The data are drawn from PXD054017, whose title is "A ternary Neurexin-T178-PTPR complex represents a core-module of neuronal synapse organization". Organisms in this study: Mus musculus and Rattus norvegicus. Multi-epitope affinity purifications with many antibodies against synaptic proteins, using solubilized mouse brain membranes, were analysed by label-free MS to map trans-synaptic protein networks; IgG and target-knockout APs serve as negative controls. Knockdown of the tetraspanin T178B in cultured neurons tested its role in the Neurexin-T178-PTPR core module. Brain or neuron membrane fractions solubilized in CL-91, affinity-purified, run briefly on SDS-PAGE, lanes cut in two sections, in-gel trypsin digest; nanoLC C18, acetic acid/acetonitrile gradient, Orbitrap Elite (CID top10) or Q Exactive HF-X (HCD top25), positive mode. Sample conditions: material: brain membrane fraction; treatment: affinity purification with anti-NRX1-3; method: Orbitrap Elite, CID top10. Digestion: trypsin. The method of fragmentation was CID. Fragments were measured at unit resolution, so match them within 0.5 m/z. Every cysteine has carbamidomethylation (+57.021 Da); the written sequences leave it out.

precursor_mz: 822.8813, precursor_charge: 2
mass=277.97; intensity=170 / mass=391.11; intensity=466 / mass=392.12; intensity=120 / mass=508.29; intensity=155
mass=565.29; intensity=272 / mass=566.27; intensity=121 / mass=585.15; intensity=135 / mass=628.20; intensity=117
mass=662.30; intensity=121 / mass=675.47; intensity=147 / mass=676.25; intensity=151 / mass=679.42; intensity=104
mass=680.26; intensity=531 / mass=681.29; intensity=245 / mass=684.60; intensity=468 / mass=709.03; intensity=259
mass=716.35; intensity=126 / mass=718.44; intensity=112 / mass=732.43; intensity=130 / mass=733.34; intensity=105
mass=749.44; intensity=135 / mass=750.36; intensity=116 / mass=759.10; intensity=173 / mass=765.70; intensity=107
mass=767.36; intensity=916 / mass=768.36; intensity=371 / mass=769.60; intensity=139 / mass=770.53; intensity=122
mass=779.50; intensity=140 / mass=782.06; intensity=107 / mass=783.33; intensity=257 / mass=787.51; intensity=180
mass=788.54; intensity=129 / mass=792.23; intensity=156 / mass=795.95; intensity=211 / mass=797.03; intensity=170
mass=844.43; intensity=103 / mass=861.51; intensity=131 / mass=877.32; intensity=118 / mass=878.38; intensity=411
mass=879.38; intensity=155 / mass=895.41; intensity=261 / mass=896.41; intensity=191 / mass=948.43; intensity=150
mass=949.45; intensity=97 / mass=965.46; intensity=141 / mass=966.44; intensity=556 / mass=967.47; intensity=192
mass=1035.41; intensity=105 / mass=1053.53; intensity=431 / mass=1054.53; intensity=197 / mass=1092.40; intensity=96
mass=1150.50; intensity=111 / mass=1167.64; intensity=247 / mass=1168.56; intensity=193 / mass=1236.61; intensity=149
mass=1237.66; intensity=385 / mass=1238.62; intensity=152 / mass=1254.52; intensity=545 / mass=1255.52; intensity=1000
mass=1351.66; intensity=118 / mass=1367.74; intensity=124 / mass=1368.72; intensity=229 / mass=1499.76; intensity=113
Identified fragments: [(277.97, "b2"), (391.11, "b3"), (392.12, "b3 isotope"), (508.29, "y4"), (565.29, "y5"), (566.27, "y5 isotope"), (662.30, "b6-17 or y6-18"), (679.42, "b6"), (680.26, "y6"), (681.29, "y6 isotope"), (684.60, "y13^2+"), (767.36, "y7"), (768.36, "y7 isotope"), (878.38, "b8"), (879.38, "b8 isotope"), (895.41, "y8"), (896.41, "y8 isotope"), (948.43, "b9-17 or y9-18"), (965.46, "b9"), (966.44, "y9"), (967.47, "y9 isotope"), (1053.53, "y10"), (1054.53, "y10 isotope"), (1150.50, "y11-17"), (1167.64, "y11"), (1168.56, "y11 isotope"), (1254.52, "y12"), (1351.66, "b13"), (1367.74, "y13")]
Candidate sequences:
* NYISNSAQSN[Deamidated]GTLM[Oxidation]K | strong
Modified residues: deamidation on N10 and oxidation on M14
Molecular formula: C67H109N19O27S
Calculated mass: 1643.7461 Da
Explained intensity: 57%
Backbone bonds with an ion: 11 of 14
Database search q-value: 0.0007